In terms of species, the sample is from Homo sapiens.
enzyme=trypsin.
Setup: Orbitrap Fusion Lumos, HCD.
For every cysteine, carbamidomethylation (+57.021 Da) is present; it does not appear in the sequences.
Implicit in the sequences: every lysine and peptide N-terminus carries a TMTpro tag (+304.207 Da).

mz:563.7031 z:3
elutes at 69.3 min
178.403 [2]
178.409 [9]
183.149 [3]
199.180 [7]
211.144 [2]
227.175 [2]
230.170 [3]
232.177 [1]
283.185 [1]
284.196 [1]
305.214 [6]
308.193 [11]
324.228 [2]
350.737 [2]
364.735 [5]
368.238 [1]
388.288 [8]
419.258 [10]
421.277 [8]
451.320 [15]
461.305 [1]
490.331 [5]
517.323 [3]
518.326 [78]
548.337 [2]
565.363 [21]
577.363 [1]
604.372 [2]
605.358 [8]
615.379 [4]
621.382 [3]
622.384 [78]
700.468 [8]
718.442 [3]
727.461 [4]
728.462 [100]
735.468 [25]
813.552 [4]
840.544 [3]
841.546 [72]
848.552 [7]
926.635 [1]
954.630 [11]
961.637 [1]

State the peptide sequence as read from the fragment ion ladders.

Since the precursor at m/z 563.7031 has charge 3+, its neutral mass is 1688.087 Da.

y series | from C-terminus | start H2O + H+ (19.018):
y1 451.320: +432.302 = K(+304.21)
y2 565.363: +114.043 = N
y4 735.468: +170.105 = tentatively A + V, or G + L/I, order unknown
y5 848.552: +113.084 = L/I
y6 961.637: +113.085 = L/I
Interval from the last y ion to the full peptide (MH+): 727.46 = a gap (residues unknown)

b series from the N-terminal end, starting value H+ (1.007):
b1 419.258: +418.251 = N with the terminal +304.21
b2 518.326: +99.068 = V
b3 615.379: +97.053 = P
b4 728.462: +113.083 = L/I
b5 841.546: +113.084 = L/I
b6 954.630: +113.084 = L/I

So far the sequence reads NVPLLL{170.105}NK, with masses in place of the unread parts. Mass does not tell L from I, so L stands for either.

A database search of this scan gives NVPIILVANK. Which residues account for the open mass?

VA weighs 170.106, for the gap of 170.105.
Whole peptide: calculated 1688.085 Da, measured 1688.087.

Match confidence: secure
Assigned peaks:
451.320 → y1
565.363 → y2
283.185 → y2++
735.468 → y4
368.238 → y4++
848.552 → y5
961.637 → y6
419.258 → b1
518.326 → b2
615.379 → b3
728.462 → b4
841.546 → b5
954.630 → b6
548.337 → y2-NH3
718.442 → y4-NH3
490.331 → a2
700.468 → a4
813.552 → a5
926.635 → a6
183.149 → int(PI-CO)
199.180 → int(II-CO)
211.144 → int(PI)
227.175 → int(II)
284.196 → int(LVA)
324.228 → int(PII)
305.214 → tag ion